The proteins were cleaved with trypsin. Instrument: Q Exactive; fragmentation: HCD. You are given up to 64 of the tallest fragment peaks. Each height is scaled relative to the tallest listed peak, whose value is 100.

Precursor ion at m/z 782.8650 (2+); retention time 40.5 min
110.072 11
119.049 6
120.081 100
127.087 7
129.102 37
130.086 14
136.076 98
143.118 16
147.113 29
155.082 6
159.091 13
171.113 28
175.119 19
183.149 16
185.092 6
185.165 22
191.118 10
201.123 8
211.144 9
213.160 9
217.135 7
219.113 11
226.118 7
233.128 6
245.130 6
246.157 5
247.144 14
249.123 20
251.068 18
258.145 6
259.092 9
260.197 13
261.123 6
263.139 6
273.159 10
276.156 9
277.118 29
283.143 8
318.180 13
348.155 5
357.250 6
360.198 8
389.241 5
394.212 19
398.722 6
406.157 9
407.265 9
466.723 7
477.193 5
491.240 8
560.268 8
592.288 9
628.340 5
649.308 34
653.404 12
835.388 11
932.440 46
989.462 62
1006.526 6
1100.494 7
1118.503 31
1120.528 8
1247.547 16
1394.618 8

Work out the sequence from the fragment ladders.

The uncharged mass of the precursor at m/z 782.8650 (2+) is 1563.715 Da.

Stepping through the y ions from the C-terminus, beginning from water plus a proton (19.018):
y1 175.119: +156.101 = R
y2 246.157: +71.038 = A
y3 360.198: +114.041 = N
y4 491.240: +131.042 = M
y5 592.288: +101.048 = T
y6 649.308: +57.020 = G
y7 835.388: +186.080 = W
y8 932.440: +97.052 = P
y9 989.462: +57.022 = G
y10 1118.503: +129.041 = E
y11 1247.547: +129.044 = E
y12 1394.618: +147.071 = F
From: last y ion; to: whole peptide (MH+); difference: 170.10 = perhaps A + V, or G + L/I (order unknown)

b ladder, read from the N-terminal end, beginning with a proton (1.007):
b2 171.113: +170.106 = perhaps A + V, or G + L/I (order unknown)
b3 318.180: +147.067 = F

The steps fix [170.106 Da]FEEGPWGTMNAR, where a mass stands for residues that they leave open.

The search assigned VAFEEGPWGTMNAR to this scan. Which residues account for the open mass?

The gap of 170.106 is VA, calculated 170.106.
Peptide mass: 1563.714 Da (calculated).

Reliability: firm, 99%
Marked peaks:
120.081 → immonium F
127.087 → int GP-CO
143.118 → a2
155.082 → int GP
159.091 → immonium W
171.113 → b2
175.119 → y1
191.118 → int AF-CO
219.113 → int AF
246.157 → y2
249.123 → int FE-CO
259.092 → int EE
277.118 → int FE
318.180 → b3
348.155 → int AFE
360.198 → y3
466.723 → y8²⁺
491.240 → y4
592.288 → y5
649.308 → y6
835.388 → y7
932.440 → y8
989.462 → y9
1100.494 → y10-H2O
1118.503 → y10
1247.547 → y11
1394.618 → y12